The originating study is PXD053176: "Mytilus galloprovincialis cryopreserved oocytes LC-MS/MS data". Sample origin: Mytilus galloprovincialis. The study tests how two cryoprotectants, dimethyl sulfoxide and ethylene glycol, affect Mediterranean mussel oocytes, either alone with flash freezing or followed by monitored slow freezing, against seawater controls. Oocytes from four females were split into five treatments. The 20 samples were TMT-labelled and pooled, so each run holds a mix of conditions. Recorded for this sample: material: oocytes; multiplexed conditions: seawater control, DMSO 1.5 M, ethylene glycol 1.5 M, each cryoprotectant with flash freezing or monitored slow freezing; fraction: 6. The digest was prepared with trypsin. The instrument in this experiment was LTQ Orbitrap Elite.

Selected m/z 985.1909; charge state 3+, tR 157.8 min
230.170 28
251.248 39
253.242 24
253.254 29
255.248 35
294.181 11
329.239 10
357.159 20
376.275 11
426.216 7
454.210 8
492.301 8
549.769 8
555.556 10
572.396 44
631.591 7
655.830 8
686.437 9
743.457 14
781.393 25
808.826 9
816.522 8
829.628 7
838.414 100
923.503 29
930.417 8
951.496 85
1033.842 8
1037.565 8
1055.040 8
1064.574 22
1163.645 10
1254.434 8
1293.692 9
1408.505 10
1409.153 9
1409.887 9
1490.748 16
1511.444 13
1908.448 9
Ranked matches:
1. (tmt)-VYSSDGIIVSNVPPVC(cam)MYGNPVK(tmt) (99%)
Modified residues: a TMT 6/10/11-plex tag on the N-terminus, carbamidomethylation on C16 and a TMT 6/10/11-plex tag on K23; Elemental formula: C127[13C]8H215N29[15N]2O38S2; Calculated monoisotopic mass: 2952.5495 Da; Explained intensity: 62%; Backbone bonds with an ion: 13 of 22; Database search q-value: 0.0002; From protein: Filamin (MGAL_10B000650, A0A8B6DL76); Residues: 700-722; Neutral mass: 2952.551 Da
Interpreted peaks:
230.170 28 whole tag
251.248 39 ?
253.242 24 ?
253.254 29 ?
255.248 35 ?
294.181 11 int(VPP)
329.239 10 b1
357.159 20 int(PVC(cam))
376.275 11 y1
426.216 7 ?
454.210 8 int(PPVC(cam))
492.301 8 b2
549.769 8 ?
555.556 10 ?
572.396 44 y3
631.591 7 ?
655.830 8 ?
686.437 9 y4
743.457 14 y5
781.393 25 b5
808.826 9 ?
816.522 8 ?
829.628 7 ?
838.414 100 b6
923.503 29 a7
930.417 8 ?
951.496 85 b7
1033.842 8 ?
1037.565 8 y7
1055.040 8 ?
1064.574 22 b8
1163.645 10 b9
1254.434 8 ?
1293.692 9 ?
1408.505 10 ?
1409.153 9 ?
1409.887 9 ?
1490.748 16 y11
1511.444 13 ?
1908.448 9 ?